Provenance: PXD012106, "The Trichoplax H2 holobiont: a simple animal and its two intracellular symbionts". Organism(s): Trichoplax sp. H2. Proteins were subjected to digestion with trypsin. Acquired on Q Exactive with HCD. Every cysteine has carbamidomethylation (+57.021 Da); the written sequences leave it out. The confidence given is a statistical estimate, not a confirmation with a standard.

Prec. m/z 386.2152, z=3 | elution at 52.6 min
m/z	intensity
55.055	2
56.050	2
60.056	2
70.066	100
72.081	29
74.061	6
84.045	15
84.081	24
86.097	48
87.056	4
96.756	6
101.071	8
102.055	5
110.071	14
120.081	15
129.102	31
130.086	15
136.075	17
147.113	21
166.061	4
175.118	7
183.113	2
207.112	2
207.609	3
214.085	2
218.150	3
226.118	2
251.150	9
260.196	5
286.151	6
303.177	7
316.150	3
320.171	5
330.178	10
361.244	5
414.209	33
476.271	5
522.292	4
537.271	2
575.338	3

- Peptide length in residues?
  Length: 10 residues.

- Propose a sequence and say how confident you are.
  REQPAVDTLK, almost certain

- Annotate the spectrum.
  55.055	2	unassigned
56.050	2	unassigned
60.056	2	unassigned
70.066	100	imm P
72.081	29	imm V
74.061	6	y1++
84.045	15	imm E-H2O
84.081	24	imm K-NH3
86.097	48	imm L/I
87.056	4	unassigned
96.756	6	unassigned
101.071	8	imm Q
102.055	5	imm E
110.071	14	unassigned
120.081	15	unassigned
129.102	31	y1-H2O
130.086	15	y1-NH3
136.075	17	unassigned
147.113	21	y1
166.061	4	unassigned
175.118	7	unassigned
183.113	2	unassigned
207.112	2	unassigned
207.609	3	b3++
214.085	2	unassigned
218.150	3	unassigned
226.118	2	internal-QP
251.150	9	unassigned
260.196	5	y2
286.151	6	b2
303.177	7	unassigned
316.150	3	internal-VDT
320.171	5	unassigned
330.178	10	unassigned
361.244	5	y3
414.209	33	b3
476.271	5	y4
522.292	4	unassigned
537.271	2	unassigned
575.338	3	y5

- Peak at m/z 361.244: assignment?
  You are looking at y3 at m/z 361.244, which corresponds to the last 3 residues (TLK), charge 1+.